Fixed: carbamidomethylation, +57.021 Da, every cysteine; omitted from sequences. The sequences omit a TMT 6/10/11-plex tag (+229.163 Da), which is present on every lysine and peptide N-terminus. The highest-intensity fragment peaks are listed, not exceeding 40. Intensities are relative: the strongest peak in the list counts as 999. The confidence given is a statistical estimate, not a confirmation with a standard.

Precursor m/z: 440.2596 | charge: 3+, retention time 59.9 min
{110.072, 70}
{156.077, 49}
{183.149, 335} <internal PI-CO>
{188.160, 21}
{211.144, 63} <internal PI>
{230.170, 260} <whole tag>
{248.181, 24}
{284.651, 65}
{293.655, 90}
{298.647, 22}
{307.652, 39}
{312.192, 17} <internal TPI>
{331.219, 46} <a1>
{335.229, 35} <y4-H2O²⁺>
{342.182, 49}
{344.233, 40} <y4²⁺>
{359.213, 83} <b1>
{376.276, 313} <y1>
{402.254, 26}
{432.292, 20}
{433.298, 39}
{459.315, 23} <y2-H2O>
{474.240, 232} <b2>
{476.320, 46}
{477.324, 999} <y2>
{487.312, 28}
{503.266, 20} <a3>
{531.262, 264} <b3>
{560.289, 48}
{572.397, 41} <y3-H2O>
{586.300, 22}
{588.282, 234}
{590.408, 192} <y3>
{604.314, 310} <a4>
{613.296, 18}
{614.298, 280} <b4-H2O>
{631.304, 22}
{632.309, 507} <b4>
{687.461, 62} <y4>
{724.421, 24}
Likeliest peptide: EDGTPITK, probability 99%
Modified residues: only the fixed ones
Formula: C52[13C]8H101N11[15N]2O19
Error: +1.8 ppm
Backbone bonds with an ion: 7 of 7
Measured neutral mass: 1317.757 Da
Stretches of unproven order: none

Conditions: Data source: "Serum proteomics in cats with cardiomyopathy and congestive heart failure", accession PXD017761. Organism(s): Felis catus. The study looks for serum protein biomarkers of feline primary cardiomyopathy with congestive heart failure. Serum from cats with cardiomyopathy and congestive heart failure, cats with asymptomatic cardiomyopathy and healthy cats was compared by TMT-based quantitative proteomics. Each run is a TMT sixplex pool of five samples plus a pooled internal standard. Conditions of this sample: material: serum. enzyme=trypsin. The instrument in this experiment was Q Exactive.